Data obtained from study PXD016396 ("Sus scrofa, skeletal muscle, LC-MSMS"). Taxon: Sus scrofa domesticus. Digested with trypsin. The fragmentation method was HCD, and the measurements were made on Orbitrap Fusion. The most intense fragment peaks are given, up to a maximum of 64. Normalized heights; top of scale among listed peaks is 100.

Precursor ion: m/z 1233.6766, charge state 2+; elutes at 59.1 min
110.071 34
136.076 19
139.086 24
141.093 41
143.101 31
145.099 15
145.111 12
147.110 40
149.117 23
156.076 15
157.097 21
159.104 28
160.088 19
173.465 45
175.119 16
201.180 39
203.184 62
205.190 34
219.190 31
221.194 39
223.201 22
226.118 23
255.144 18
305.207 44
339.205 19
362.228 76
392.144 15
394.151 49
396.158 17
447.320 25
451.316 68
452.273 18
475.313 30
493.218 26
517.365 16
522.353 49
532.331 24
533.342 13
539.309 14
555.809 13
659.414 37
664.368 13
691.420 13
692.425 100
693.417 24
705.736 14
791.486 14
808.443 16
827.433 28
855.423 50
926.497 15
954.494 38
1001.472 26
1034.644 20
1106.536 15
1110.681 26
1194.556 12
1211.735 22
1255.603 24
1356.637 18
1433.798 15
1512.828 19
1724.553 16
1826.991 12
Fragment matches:
- imm(H), 110.071
- imm(Y), 136.076
- tag ion, 305.207
- b_1, 362.228
- a_2, 447.320
- y_1, 451.316
- b_2, 475.313
- y_2, 522.353
- b_3, 532.331
- y_3, 659.414
- a_5, 827.433
- b_5, 855.423
- a_6, 926.497
- b_6, 954.494
- y_7, 1110.681
- y_8, 1211.735
- b_8, 1255.603
- b_9, 1356.637
- y_10, 1512.828
Top hit: (+304.21)-GIGC(+57.02)YVWDTPQILHAK(+304.21), 99%
Mods: an iTRAQ 8-plex tag on the N-terminus, carbamidomethylation on C4 and an iTRAQ 8-plex tag on K16
Molecular formula: C99[13C]14H176N28[15N]2O29S
Calculated monoisotopic mass: 2465.3351 Da
Explained intensity: 37%
Observed mass: 2465.339 Da